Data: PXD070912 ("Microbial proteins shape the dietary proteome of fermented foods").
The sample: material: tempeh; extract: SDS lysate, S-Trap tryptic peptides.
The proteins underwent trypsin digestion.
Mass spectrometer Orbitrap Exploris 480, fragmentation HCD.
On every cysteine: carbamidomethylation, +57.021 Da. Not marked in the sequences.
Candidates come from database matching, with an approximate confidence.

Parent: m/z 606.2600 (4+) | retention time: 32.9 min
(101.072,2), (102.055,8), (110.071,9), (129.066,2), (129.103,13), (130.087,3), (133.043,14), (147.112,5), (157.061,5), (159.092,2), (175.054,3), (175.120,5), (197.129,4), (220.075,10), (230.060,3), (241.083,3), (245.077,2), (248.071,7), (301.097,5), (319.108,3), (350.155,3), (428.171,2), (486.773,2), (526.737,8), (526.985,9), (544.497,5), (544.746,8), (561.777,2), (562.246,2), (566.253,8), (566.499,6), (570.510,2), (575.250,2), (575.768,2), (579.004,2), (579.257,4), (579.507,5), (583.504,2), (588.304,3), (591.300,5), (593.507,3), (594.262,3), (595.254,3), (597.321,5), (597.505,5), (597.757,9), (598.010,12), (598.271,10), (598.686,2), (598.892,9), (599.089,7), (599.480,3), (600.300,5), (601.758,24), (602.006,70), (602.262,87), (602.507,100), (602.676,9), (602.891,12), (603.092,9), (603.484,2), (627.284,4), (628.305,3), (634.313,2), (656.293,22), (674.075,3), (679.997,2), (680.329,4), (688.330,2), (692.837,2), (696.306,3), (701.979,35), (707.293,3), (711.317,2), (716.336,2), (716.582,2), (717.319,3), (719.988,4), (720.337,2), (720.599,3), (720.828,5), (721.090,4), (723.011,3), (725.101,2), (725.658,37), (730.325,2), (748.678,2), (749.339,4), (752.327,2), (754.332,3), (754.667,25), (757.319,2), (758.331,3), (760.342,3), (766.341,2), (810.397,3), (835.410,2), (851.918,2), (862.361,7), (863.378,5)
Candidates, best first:
1) CSAHSRPNVCNRACGTCCVR	fairly high
Modifications: only the fixed ones
Calculated mass: 2421.0089 Da
Share of listed intensity explained: 53%
Measured neutral mass: 2421.011 Da
Labelled peaks: 602.262 (precursor-NH3^4 iso1) | 602.006 (precursor-NH3^4) | 725.658 (y18^3) | 701.979 (y17^3) | 754.667 (y19^3) | 601.758 (precursor-H2O^4) | 656.293 (y16^3) | 133.043 (a1) | 220.075 (a2) | 526.985 (y17^4 iso1) | 110.071 (imm H) | 566.253 (y19^4) | 544.746 (y18^4 iso1) | 526.737 (y17^4) | 862.361 (y14^2) | 248.071 (b2) | 566.499 (y19^4 iso1) | 175.120 (y1) | 544.497 (y18^4) | 301.097 (b3-H2O) | 627.284 (y15^3) | 319.108 (b3) | 707.293 (y11^2) | 350.155 (b6^2) | 230.060 (b2-H2O) | 711.317 (b12-H2O^2) | 575.250 (y14^3) | 752.327 (y6)